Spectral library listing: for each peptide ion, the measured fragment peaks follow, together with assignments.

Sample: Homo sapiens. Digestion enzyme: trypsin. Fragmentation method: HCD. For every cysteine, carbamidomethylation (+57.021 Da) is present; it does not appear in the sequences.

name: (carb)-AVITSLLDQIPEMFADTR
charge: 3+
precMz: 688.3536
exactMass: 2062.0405
mz_array: [101.071, 115.050, 120.081, 175.119, 185.165, 186.123, 199.107, 201.123, 213.087, 214.118, 214.253, 215.139, 227.103, 228.134, 229.118, 244.093, 276.166, 284.161, 296.160, 299.208, 302.171, 312.155, 314.207, 327.202, 340.187, 357.177, 357.215, 358.143, 410.198, 415.257, 428.249, 429.246, 462.231, 470.262, 479.262, 483.721, 497.270, 516.244, 523.287, 557.298, 599.376, 609.298, 610.361, 628.364, 629.318, 658.341, 670.381, 691.275, 698.437, 699.441, 712.461, 728.396, 740.338, 741.452, 753.414, 771.426, 811.530, 869.381, 910.599, 966.434, 1079.518, 1080.703, 1207.584, 1322.604]
intensity_array: [32, 68, 76, 25, 25, 67, 45, 35, 37, 422, 25, 31, 96, 64, 26, 83, 296, 52, 29, 46, 30, 43, 31, 215, 27, 93, 31, 30, 71, 34, 118, 25, 55, 41, 108, 325, 106, 33, 152, 28, 155, 91, 155, 53, 28, 50, 28, 43, 31, 51, 81, 24, 142, 51, 39, 78, 125, 70, 57, 999, 53, 30, 27, 50]
ann: ["immonium Q", "b1", "immonium F", "y1", null, "a2", "internal PE-CO", "internal SL", null, "b2", null, "internal IT", "internal PE", null, "internal LD", "internal DQ", "y2", "internal ITS-H2O", null, "a3", "internal ITS", null, "internal VIT", "b3", "internal IPE", "internal LDQ", null, "internal PEM", null, "internal ITSL", "b4", null, "y4", "internal LLDQ", null, "y8²⁺", "b5-H2O", null, null, null, null, "y5", "b6-H2O", "b6", null, null, null, "internal PEMFAD", null, null, null, null, "y6", "b7", null, null, null, "y7", null, "y8", "y9", null, "y10", "y11"]
Confidence in the match: very high

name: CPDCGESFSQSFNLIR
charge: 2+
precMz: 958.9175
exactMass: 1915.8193
mz_array: [104.530, 107.127, 108.167, 108.295, 118.465, 120.081, 133.043, 147.386, 175.119, 183.150, 189.243, 210.026, 230.097, 237.188, 240.098, 241.065, 257.125, 258.091, 288.204, 304.274, 340.165, 373.118, 390.142, 401.288, 427.195, 469.234, 515.331, 533.148, 559.183, 573.784, 574.284, 645.330, 662.397, 719.210, 749.430, 751.353, 768.137, 788.228, 793.391, 806.244, 839.393, 877.487, 878.899, 949.912, 953.967, 964.512, 964.987, 1014.252, 1039.157, 1111.583, 1135.564, 1146.547, 1198.621, 1327.655, 1384.674, 1390.811, 1544.701, 1545.708, 1659.717]
intensity_array: [81, 69, 68, 65, 74, 79, 141, 74, 546, 100, 87, 99, 89, 66, 138, 84, 157, 175, 163, 353, 88, 747, 80, 146, 86, 111, 334, 171, 143, 79, 134, 139, 125, 373, 567, 536, 142, 83, 161, 111, 177, 302, 289, 793, 92, 999, 167, 94, 85, 404, 169, 183, 944, 141, 479, 110, 172, 325, 122]
ann: [null, null, null, null, null, "immonium F", "a1", null, "y1", null, null, null, "a2", null, null, null, null, "b2", "y2", null, null, "b3", null, "y3", null, null, "y4", "b4", "internal PDCGE", null, null, null, "y5", "b6", "y6", null, null, "b7-H2O", null, "b7", null, "y7", "y15²⁺", "p-H2O²⁺", null, "y8", null, null, null, "y9", null, null, "y10", "y11", "y12", null, "y13", null, "y14"]
Confidence in the match: very high

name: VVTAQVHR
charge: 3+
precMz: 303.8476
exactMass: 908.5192
mz_array: [110.072, 112.088, 116.071, 128.107, 129.066, 145.088, 145.098, 155.082, 157.109, 158.093, 171.136, 171.150, 173.093, 173.129, 175.120, 175.135, 182.130, 183.077, 183.113, 191.023, 199.145, 200.104, 201.124, 237.136, 252.098, 252.146, 254.150, 257.160, 261.153, 261.645, 268.979, 269.125, 270.156, 271.033, 276.182, 277.140, 278.125, 285.012, 285.154, 287.136, 294.169, 295.151, 301.151, 305.676, 311.134, 312.179, 320.170, 347.187, 348.167, 356.198, 361.191, 365.191, 366.178, 394.218, 411.248, 462.250, 504.270, 521.297, 522.283, 539.308, 593.318, 610.345, 711.394, 721.372]
intensity_array: [231, 29, 31, 145, 32, 36, 742, 32, 48, 48, 37, 851, 260, 161, 980, 39, 26, 44, 155, 96, 147, 131, 45, 56, 29, 114, 35, 122, 202, 197, 52, 44, 47, 29, 193, 29, 26, 36, 279, 35, 49, 56, 35, 52, 32, 424, 27, 47, 47, 127, 26, 27, 27, 39, 779, 29, 30, 173, 283, 999, 43, 613, 229, 119]
ann: ["immonium H", "immonium R-NH3", null, null, null, null, "internal TA-CO", "internal TA-H2O", "y1-H2O", "y1-NH3", null, "a2", "internal TA", "internal VT-CO", "y1", null, null, null, "internal VT-H2O", null, "b2", "internal AQ", "internal VT", "internal VH", null, null, null, null, null, "y4-NH3²⁺", null, null, "y4²⁺", null, null, null, null, null, null, null, "y2-H2O", "y2-NH3", "internal TAQ", "y5²⁺", null, "y2", null, null, null, "y6²⁺", null, null, null, "y3-NH3", "y3", null, null, "y4-H2O", "y4-NH3", "y4", "y5-NH3", "y5", "y6", null]
Confidence in the match: very high

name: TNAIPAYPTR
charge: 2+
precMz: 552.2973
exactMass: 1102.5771
mz_array: [110.072, 120.081, 129.066, 129.103, 136.076, 138.008, 169.097, 175.119, 195.113, 199.071, 211.119, 212.103, 212.609, 216.098, 236.687, 239.113, 240.098, 248.865, 258.098, 275.125, 287.135, 295.071, 304.301, 320.158, 348.510, 352.690, 355.198, 356.195, 372.224, 373.222, 390.694, 394.173, 400.218, 420.678, 454.207, 536.283, 537.280, 546.252, 547.534, 607.321, 609.296, 621.785, 687.857, 690.313, 704.374, 739.345, 774.073, 817.458, 888.495, 995.608, 1053.976]
intensity_array: [159, 47, 45, 14, 12, 10, 15, 12, 11, 14, 12, 12, 88, 239, 10, 11, 41, 11, 13, 22, 586, 13, 17, 13, 11, 24, 43, 21, 77, 13, 11, 13, 19, 11, 18, 12, 15, 13, 12, 12, 12, 20, 11, 19, 999, 13, 10, 47, 75, 12, 13]
ann: [null, null, null, null, "immonium Y", null, "internal PA", "y1", null, "b2-NH3", null, null, null, "b2", null, null, null, null, null, null, "b3", null, null, null, null, "y6²⁺", null, "y3-NH3", "a4", "y3", null, null, "b4", null, null, "y4", null, null, null, "y5", null, null, null, null, "y6", null, null, "y7", "y8", null, null]
Confidence in the match: very high